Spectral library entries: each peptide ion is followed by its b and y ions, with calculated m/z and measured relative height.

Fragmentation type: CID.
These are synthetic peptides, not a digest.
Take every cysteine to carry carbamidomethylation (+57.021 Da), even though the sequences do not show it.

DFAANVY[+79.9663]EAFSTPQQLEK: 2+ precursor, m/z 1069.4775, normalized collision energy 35
389.239 : 2% [y3]
405.177 : 1% [b4]
517.298 : 4% [y4]
519.220 : 2% [b5]
539.282 : 11% [y9++]
618.288 : 9% [b6]
639.322 : 1% [y11++]
645.357 : 1% [y5]
742.409 : 100% [y6]
760.837 : 2% [y12++]
810.371 : 2% [y13++]
843.457 : 46% [y7]
861.318 : 17% [b7]
867.393 : 4% [y14++]
902.911 : 7% [y15++]
930.489 : 78% [y8]
938.430 : 6% [y16++]
990.360 : 11% [b8]
1011.964 : 6% [y17++]
1061.398 : 3% [b9]
1077.557 : 17% [y9]
1148.595 : 18% [y10]
1208.466 : 53% [b10]
1277.637 : 25% [y11]
1295.498 : 19% [b11]
1396.546 : 18% [b12]
1520.667 : 27% [y12]
1619.735 : 7% [y13]
1621.657 : 1% [b14]
1733.778 : 7% [y14]
1749.716 : 4% [b15]
1862.800 : 3% [b16]
1875.852 : 1% [y16]
1991.842 : 5% [b17]

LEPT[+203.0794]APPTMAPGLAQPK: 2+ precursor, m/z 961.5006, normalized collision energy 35
604.329 : 61% [y12++]
639.847 : 3% [y13++]
710.420 : 8% [y7]
781.457 : 6% [y8]
840.437 : 34% [y15++]
912.497 : 2% [y9]
1010.504 : 2% [b8]
1110.598 : 5% [y11]
1207.650 : 100% [y12]
1278.688 : 5% [y13]

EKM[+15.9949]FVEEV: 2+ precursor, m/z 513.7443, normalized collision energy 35
247.129 : 71% [y2]
258.145 : 5% [b2]
276.628 : 2% [b4++]
326.162 : 2% [b5++]
376.171 : 100% [y3]
390.683 : 2% [b6++]
405.180 : 12% [b3]
449.223 : 5% [y7++]
455.205 : 80% [b7++]
475.240 : 27% [y4]
552.249 : 12% [b4]
622.308 : 17% [y5]
651.317 : 41% [b5]
769.344 : 22% [y6]
780.360 : 37% [b6]
909.402 : 41% [b7]

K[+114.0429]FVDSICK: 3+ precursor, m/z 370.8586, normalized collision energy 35
147.113 : 15% [y1]
195.610 : 5% [b2++]
210.617 : 6% [y3++]
245.145 : 39% [b3++]
254.133 : 16% [y4++]
302.658 : 42% [b4++]
307.143 : 36% [y2]
311.647 : 26% [y5++]
346.174 : 28% [b5++]
361.181 : 58% [y6++]
390.214 : 100% [b2]
402.716 : 5% [b6++]
420.228 : 15% [y3]
434.715 : 5% [y7++]
482.731 : 8% [b7++]
489.282 : 28% [b3]
507.260 : 20% [y4]
604.309 : 49% [b4]
622.286 : 55% [y5]
691.341 : 3% [b5]
721.355 : 2% [y6]